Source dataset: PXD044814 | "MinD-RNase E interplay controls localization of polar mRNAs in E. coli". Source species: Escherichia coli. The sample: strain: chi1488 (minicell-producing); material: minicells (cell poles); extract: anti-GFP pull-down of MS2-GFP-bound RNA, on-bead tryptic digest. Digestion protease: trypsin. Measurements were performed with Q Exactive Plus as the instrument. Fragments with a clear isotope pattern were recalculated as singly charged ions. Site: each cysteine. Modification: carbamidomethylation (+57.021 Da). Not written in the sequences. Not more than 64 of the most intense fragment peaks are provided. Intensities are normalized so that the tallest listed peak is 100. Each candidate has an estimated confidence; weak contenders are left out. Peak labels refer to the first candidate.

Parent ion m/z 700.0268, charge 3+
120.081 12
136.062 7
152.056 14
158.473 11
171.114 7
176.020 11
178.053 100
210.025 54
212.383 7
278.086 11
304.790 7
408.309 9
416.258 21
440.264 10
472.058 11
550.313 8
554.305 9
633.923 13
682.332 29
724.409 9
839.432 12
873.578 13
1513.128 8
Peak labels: y4 at 440.26; y5 +N at 554.31; y7 +GI at 724.41; y8 +D at 839.43; imm. F at 120.08
Matches:
* AADNKSLGQFNLDGINPAPR	60%
Measured neutral mass: 2097.059 Da